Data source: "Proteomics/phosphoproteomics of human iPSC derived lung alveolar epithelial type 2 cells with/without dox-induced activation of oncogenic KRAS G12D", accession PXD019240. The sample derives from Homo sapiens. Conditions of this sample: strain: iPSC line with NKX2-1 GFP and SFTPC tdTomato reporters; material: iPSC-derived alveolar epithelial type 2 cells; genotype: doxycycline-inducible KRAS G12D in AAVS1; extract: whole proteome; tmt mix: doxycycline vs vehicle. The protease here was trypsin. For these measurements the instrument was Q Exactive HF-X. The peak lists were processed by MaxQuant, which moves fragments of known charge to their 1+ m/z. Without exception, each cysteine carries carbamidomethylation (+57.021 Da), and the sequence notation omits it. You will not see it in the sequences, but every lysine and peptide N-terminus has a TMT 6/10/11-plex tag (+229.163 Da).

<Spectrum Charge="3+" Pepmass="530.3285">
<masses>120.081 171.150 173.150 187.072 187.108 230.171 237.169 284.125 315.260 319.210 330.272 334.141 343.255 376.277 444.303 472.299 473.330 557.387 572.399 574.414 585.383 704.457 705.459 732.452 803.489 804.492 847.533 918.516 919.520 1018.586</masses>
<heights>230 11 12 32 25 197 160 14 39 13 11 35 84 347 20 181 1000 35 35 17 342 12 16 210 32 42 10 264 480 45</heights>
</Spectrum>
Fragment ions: y1 +K = 376.277 | y2 +P = 473.330 | y2++ = 237.169 | y3 +V = 572.399 | b1 +I = 343.255 | b2 +E = 472.299 | b3 +L = 585.383 | b4 +F = 732.452 | b5 +A = 803.489 | b6 +D = 918.516 | a1 = 315.260 | a2 = 444.303 | a3 = 557.387 | a4 = 704.457 | internal-AD = 187.072 | internal-FAD = 334.141 | immonium F = 120.081 | whole tag = 230.171
Putative IDs:
1. IELFADVVPK: almost certain, 99%
Modifications: only the fixed ones
Formula: C70[13C]8H127N13[15N]2O19
Theoretical neutral mass: 1587.9642 Da
Precursor mass error: -0.3 ppm
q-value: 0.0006
Source protein: Peptidyl-prolyl cis-trans isomerase H (PPIH, O43447)
Neutral mass: 1587.964 Da
Residues whose order the peaks leave open: none